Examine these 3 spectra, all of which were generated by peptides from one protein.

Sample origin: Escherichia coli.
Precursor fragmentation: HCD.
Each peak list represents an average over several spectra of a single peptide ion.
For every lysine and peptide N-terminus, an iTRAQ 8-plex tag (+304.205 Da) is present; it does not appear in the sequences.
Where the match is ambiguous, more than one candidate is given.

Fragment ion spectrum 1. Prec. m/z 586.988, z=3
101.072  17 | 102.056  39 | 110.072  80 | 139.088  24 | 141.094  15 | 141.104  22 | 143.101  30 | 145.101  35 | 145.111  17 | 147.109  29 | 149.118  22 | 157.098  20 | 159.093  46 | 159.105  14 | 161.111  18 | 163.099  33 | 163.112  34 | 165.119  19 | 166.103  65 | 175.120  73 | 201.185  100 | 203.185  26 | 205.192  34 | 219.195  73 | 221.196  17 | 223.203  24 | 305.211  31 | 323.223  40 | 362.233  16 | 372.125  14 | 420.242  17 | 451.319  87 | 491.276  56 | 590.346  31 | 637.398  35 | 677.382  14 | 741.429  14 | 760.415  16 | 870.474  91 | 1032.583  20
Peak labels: 451.319 (y1 +K), 637.398 (y2 +W), 362.233 (b1 +G), 491.276 (b2 +E), 590.346 (b3 +V), 677.382 (b4 +S), 760.415 (b5-H2O), 101.072 (imm(Q)), 102.056 (imm(E)), 159.093 (imm(W)), 305.211 (cleaved tag)
Match: GEVSTESQWK 99%

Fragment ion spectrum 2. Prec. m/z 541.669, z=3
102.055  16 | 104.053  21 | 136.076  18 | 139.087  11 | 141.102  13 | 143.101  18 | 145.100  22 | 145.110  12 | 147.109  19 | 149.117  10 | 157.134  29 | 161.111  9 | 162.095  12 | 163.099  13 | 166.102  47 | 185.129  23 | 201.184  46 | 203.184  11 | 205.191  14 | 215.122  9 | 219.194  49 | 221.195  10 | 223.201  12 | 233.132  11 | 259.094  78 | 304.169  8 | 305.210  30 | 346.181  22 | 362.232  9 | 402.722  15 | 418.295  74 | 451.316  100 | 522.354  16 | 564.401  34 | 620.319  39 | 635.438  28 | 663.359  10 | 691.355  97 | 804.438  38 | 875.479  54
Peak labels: 451.316 (y1 +K), 564.401 (y2 +L), 635.438 (y3 +A), 362.232 (b1 +G), 620.319 (b3 +EE), 691.355 (b4 +A), 804.438 (b5 +I), 875.479 (b6 +A), 663.359 (a4), 102.055 (imm(E)), 305.210 (cleaved tag)
Match: GEEAIALALK 99%

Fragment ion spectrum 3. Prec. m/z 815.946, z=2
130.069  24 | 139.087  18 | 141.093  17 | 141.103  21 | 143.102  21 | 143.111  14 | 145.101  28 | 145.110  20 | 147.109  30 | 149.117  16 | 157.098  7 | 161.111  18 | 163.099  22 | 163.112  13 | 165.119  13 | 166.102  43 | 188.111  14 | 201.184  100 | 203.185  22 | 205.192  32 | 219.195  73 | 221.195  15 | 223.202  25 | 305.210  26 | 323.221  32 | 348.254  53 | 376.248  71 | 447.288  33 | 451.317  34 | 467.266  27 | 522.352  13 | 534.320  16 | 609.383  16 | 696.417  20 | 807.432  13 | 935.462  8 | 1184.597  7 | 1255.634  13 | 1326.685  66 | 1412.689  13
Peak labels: 451.317 (y1 +K), 522.352 (y2 +A), 609.383 (y3 +S), 696.417 (y4 +S), 1184.597 (y9), 1255.634 (y10 +A), 376.248 (b1 +A), 447.288 (b2 +A), 534.320 (b3 +S), 935.462 (b7), 348.254 (a1), 807.432 (parent-NH3 2+), 305.210 (cleaved tag)
Match: AASSENASSAK 99%

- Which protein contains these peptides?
  Alpha-2-macroglobulin (yfhM, P76578).